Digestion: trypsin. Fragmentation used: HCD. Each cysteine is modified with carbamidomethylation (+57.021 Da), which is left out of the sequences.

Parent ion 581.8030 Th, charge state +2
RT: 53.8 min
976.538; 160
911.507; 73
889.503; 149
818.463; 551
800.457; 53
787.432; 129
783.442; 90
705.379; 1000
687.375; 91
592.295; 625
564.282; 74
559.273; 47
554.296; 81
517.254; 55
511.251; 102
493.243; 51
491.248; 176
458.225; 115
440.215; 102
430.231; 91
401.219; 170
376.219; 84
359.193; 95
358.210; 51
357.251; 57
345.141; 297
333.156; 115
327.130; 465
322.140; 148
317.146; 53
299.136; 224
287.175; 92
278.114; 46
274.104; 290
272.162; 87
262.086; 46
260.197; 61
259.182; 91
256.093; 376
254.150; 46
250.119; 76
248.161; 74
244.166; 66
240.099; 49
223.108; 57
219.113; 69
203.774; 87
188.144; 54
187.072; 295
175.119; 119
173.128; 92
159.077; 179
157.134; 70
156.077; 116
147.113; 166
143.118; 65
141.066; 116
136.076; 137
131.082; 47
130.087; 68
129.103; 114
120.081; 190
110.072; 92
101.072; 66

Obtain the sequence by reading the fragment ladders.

Precursor m/z 581.8030, charge 2+, neutral mass 1161.591 Da.

y-ion series, C-terminus onward, starting at 19.018 (water plus a proton):
y1 147.113: +128.095 = K
y2 248.161: +101.048 = T
y3 376.219: +128.058 = Q
y4 491.248: +115.029 = D
y5 592.295: +101.047 = T
y6 705.379: +113.084 = L/I
y7 818.463: +113.084 = L/I
y8 889.503: +71.040 = A
y9 976.538: +87.035 = S
From the end of the y ladder to the whole peptide (MH+): 186.06 = a gap that may be W, or A + D, or E + G (this step gives no order)

With a proton (1.007) as the starting point, the b ladder from the N-terminus reads:
b? 187.072: +186.065 = a gap that may be W, or A + D, or E + G (this step gives no order)
b? 274.104: +87.032 = S
b? 345.141: +71.037 = A
b? 458.225: +113.084 = L/I

So far the sequence reads (186.065 Da)SALLTDQTK, with masses in place of the unread parts. Leu and Ile weigh the same, so both are written L.

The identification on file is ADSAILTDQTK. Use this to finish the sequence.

186.065 = AD (calculated 186.064)
Calculated mass 1161.588 Da; observed 1161.591 Da.

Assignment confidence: 0.99
Identified fragments: 101.07 (Q immonium), 129.10 (y1-H2O), 130.09 (y1-NH3), 147.11 (y1), 159.08 (a2), 187.07 (b2), 248.16 (y2), 254.15 (int SAI-H2O), 256.09 (b3-H2O), 272.16 (int SAI), 274.10 (b3), 317.15 (a4), 327.13 (b4-H2O), 345.14 (b4), 358.21 (y3-H2O), 359.19 (y3-NH3), 376.22 (y3), 401.22 (y7-NH3^2), 430.23 (a5), 440.22 (b5-H2O), 458.23 (b5), 491.25 (y4), 592.30 (y5), 687.38 (y6-H2O), 705.38 (y6), 800.46 (y7-H2O), 818.46 (y7), 889.50 (y8), 976.54 (y9)